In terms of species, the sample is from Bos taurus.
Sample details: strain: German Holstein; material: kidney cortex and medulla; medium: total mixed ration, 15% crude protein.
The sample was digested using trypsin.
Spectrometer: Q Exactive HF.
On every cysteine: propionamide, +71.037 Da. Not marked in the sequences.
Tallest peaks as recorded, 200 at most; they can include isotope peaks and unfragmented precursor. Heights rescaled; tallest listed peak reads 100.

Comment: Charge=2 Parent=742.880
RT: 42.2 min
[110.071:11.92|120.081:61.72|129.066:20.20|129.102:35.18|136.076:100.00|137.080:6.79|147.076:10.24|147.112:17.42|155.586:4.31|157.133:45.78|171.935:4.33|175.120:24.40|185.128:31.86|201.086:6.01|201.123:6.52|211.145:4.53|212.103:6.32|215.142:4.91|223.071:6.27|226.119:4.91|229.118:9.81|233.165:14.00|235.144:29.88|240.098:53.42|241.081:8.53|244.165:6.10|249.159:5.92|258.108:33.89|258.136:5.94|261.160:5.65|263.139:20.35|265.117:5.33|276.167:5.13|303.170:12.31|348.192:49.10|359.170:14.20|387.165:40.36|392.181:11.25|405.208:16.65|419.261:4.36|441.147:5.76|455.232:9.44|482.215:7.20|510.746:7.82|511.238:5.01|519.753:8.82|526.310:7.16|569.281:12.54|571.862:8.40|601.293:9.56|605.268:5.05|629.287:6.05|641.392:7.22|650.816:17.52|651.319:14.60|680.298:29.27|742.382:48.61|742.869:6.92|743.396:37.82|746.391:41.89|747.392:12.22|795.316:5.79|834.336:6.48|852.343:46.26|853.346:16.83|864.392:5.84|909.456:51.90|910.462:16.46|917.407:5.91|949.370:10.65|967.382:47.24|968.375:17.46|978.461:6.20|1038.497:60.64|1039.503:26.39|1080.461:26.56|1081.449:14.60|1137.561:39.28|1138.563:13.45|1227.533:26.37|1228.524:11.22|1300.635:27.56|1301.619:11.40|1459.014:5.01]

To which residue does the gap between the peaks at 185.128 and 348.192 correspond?
The distance between the peaks is 163.064, which fits the residue mass of tyrosine (Y), 163.063.

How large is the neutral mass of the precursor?
Mass (neutral) 1483.745 Da, computed as (m/z − 1.00728) × 2.

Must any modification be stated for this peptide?
Negative.

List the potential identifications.
1) AIYVEYGYHITR (99%)

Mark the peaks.
175.120 [y1+] | 276.167 [y2+] | 526.310 [y4+] | 746.391 [y6+] | 909.456 [y7+] | 455.232 [y7++] | 1038.497 [y8+] | 519.753 [y8++] | 1137.561 [y9+] | 569.281 [y9++] | 1300.635 [y10+] | 650.816 [y10++] | 185.128 [b2+] | 348.192 [b3+] | 510.746 [y8-H2O++] | 511.238 [y8-NH3++] | 157.133 [a2+] | 201.123 [int(VE-CO)] | 229.118 [int(VE)] | 235.144 [int(YV-CO)] | 263.139 [int(YV)] | 392.181 [int(YVE)] | 110.071 [imm(H)] | 136.076 [imm(Y)] | 137.080 [imm(Y) isotope] | 651.319 [y10++ isotope] | 747.392 [y6+ isotope] | 910.462 [y7+ isotope] | 1039.503 [y8+ isotope] | 1138.563 [y9+ isotope]

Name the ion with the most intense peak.
The peak at m/z 136.076 is imm(Y): the immonium ion of tyrosine.

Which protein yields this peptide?
PGM2 protein (PGM2, A6QQ11), residues 482 to 493.